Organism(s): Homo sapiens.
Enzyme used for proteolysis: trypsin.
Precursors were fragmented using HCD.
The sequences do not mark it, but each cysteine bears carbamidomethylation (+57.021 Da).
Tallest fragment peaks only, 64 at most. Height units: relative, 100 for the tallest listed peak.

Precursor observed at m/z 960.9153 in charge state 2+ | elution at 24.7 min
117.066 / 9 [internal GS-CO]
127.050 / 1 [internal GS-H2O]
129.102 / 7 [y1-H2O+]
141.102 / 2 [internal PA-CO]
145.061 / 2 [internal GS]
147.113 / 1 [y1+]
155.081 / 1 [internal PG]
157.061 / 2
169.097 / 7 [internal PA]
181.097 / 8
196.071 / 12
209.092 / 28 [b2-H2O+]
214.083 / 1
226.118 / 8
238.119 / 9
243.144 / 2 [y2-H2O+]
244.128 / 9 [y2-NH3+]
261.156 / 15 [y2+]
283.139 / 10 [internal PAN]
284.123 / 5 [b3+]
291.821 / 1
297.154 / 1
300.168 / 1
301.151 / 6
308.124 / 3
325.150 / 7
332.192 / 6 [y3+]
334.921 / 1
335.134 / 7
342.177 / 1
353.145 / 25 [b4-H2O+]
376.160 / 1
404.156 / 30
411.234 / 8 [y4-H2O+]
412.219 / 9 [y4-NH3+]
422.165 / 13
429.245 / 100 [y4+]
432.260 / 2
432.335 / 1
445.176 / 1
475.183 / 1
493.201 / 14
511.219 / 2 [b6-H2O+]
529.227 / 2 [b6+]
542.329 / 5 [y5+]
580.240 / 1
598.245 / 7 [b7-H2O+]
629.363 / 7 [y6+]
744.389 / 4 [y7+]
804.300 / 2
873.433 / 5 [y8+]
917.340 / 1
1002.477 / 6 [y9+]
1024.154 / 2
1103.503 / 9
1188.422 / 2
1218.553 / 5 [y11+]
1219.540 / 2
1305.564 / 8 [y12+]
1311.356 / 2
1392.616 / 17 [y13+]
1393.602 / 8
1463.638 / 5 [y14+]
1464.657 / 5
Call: EPGSSASSDTEEDSLPANK [99%]
Observed mass: 1919.816 Da
Residues whose order the peaks leave open: E1-G3, D9-T10